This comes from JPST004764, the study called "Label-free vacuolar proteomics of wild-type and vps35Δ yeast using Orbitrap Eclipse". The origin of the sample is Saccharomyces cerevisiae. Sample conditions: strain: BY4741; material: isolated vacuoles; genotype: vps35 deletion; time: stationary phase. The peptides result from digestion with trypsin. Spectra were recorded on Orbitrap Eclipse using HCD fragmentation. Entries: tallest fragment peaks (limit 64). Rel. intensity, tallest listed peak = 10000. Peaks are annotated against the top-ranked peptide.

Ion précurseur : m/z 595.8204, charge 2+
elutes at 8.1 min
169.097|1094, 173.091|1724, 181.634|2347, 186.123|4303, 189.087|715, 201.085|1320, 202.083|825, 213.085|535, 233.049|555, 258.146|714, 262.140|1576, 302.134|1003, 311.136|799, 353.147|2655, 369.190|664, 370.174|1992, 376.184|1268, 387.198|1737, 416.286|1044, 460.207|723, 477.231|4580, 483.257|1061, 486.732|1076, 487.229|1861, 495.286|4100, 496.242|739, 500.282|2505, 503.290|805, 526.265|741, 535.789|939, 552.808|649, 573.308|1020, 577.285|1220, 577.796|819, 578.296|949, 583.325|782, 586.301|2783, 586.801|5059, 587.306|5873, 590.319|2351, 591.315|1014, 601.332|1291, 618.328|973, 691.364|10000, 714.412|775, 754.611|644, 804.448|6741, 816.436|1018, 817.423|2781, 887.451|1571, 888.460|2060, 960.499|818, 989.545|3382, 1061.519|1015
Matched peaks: 691.36 is y6; 804.45 is y7; 587.31 is parent-NH3(2+); 477.23 is y4; 495.29 is y8(2+); 500.28 is b4; 590.32 is y5; 370.17 is b3-NH3; 387.20 is b3; 262.14 is y2; 601.33 is b5; 376.18 is y3; 483.26 is b4-NH3; 202.08 is b2; 583.33 is b5-H2O; 714.41 is b6; 460.21 is y4-NH3; 369.19 is b3-H2O
Peptide call: SNK[Carbamidomethyl]ITITNDK
Probability: 90%
Runners-up: none
Chemical formula: C49H87N15O19
Theoretical neutral mass: 1189.6303 Da
Error: -3.4 ppm
Intensity explained: 48%
Cleavages seen: 7 of 9
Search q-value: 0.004
Measured neutral mass: 1189.626 Da
Residues the ladder does not order: S1-N2, D9-K10